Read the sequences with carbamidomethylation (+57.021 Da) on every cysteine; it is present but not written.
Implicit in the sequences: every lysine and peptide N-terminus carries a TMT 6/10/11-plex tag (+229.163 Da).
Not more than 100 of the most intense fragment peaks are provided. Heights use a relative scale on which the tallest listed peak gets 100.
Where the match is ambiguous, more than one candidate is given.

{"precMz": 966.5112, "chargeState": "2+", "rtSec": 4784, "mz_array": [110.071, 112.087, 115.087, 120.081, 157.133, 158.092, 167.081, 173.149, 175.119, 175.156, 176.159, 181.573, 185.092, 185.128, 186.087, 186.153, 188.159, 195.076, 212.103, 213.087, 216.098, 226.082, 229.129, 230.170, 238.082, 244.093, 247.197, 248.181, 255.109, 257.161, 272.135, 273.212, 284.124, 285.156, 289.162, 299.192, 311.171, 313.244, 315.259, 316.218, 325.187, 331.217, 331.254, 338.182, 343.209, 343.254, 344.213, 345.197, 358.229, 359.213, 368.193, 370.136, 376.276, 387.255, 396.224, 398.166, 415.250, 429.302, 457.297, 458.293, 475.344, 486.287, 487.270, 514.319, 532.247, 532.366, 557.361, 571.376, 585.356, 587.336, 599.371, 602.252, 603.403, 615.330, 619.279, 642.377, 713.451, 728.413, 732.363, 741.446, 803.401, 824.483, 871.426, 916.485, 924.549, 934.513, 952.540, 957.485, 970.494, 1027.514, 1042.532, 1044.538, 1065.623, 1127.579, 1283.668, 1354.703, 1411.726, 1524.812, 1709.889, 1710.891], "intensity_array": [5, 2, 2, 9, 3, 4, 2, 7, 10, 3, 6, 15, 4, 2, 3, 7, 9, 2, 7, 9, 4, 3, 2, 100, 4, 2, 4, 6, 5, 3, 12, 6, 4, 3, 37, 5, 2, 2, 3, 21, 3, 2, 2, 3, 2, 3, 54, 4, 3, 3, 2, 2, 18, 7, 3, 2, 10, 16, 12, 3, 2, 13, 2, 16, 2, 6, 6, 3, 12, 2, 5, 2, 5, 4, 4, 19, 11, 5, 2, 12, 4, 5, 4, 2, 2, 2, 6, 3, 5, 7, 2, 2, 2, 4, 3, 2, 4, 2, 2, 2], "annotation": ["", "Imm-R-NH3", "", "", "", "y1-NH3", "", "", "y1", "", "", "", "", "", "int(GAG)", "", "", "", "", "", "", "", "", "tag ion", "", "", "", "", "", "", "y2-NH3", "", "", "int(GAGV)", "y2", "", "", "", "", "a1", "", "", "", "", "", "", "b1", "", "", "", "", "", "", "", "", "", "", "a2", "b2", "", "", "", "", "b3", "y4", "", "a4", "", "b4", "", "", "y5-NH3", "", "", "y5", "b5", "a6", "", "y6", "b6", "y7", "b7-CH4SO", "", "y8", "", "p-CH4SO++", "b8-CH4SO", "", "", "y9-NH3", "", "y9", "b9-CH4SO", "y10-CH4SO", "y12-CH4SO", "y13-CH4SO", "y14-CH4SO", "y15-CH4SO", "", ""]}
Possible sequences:
  NIGAGVM[Oxidation]QIAISQDNR: 99%
Modifications: oxidation on M7 | Formula: C77[13C]4H139N24[15N]O27S | Bonds covered: 14 of 15 | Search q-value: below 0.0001 | Source protein: DmX-like protein 2 (Dmxl2, Q8BPN8) | Residues: 2988-3003 | Protein's organism: Mus musculus

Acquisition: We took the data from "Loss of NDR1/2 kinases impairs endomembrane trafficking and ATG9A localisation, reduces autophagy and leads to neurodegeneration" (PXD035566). Organism of origin: Mus musculus. Sample details: strain: C57BL/6J background; material: hippocampus; time: postnatal day 20; extract: total proteome (phospho-enrichment flow-through), high-pH reversed-phase fraction; tmt mix: 5 control and 5 Ndr1/2 double knockout hippocampi; fraction: high-pH fraction 4. Proteins were proteolysed with trypsin. Instrument = Orbitrap Eclipse; fragmentation = HCD.